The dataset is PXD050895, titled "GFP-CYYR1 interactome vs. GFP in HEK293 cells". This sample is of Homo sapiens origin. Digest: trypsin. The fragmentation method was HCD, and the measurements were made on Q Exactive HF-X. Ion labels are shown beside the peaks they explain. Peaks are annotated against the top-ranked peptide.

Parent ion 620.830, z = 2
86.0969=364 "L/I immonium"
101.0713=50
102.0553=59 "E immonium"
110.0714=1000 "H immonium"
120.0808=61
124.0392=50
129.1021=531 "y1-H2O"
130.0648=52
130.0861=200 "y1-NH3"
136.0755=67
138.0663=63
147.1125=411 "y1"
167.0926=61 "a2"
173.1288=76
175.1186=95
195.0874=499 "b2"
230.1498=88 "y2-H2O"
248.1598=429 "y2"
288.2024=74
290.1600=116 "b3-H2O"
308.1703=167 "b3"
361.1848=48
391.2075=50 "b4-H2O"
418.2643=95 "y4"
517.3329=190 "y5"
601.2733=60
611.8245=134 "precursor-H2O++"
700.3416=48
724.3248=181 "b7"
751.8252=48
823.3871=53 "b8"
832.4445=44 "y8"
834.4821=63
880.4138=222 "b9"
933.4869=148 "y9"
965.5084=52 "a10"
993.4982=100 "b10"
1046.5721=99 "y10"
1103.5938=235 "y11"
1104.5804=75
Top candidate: HGLTEADVGITK, 0.99
Modified residues: none
Formula: C53H89N15O19
Calculated monoisotopic mass: 1239.6459 Da
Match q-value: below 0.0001
Protein: Pseudouridylate synthase 7 homolog (PUS7, Q96PZ0)
Protein positions: 107-118
Observed mass: 1239.645 Da
Order not shown by the fragments: E5-D7